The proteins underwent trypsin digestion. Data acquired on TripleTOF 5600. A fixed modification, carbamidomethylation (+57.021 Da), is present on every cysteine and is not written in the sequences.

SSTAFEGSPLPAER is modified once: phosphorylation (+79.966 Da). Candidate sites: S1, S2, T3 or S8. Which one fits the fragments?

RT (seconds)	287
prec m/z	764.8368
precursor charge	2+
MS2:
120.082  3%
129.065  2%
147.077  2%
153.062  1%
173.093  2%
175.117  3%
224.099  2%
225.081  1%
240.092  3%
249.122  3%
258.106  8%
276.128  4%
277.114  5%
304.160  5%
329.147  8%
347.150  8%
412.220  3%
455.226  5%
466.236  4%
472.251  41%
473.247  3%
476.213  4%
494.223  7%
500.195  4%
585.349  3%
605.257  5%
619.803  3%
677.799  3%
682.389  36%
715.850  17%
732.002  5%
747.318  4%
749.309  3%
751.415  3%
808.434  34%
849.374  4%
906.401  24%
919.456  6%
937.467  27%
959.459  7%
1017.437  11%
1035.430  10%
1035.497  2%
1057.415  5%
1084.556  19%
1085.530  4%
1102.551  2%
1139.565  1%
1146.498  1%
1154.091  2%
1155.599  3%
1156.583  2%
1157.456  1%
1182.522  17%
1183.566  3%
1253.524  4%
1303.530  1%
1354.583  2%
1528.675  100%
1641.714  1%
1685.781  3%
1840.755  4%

The site turns out to be S8: SSTAFEGS[Phospho]PLPAER. It is S8, and not T3, that fits y8 at 906.401, y9 at 1035.430 and y10 at 1182.522. A modification at S8 accounts for y8 at 906.401, y9 at 1035.430 and y10 at 1182.522, whereas one at S2 does not. Modification at S8 explains y8 at 906.401, y9 at 1035.430 and y10 at 1182.522; modification at S1 does not.

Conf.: confident, 99%
Marked peaks:
- 472.251: y4
- 682.389: y6
- 808.434: y8-H3PO4
- 937.467: y9-H3PO4
- 906.401: y8
- 1084.556: y10-H3PO4
- 715.850: p-H3PO4++
- 1182.522: y10
- 1017.437: y9-H2O
- 1035.430: y9
- 329.147: b4-H2O
- 347.150: b4
- 258.106: b3-H2O
- 494.223: b5
- 959.459: b10-H3PO4
- 277.114: int(FE)
- 455.226: y4-NH3
- 605.257: b6-H2O
- 304.160: y2
- 1057.415: b10
- 476.213: b5-H2O
- 849.374: y7
- 1253.524: y11
- 677.799: y12++
- 751.415: y7-H3PO4
- 749.309: b8-H3PO4
- 175.117: y1
- 1155.599: y11-H3PO4
- 120.082: F immonium
- 249.122: int(FE-CO)
- 147.077: a2
- 173.093: int(TA)
- 1354.583: b13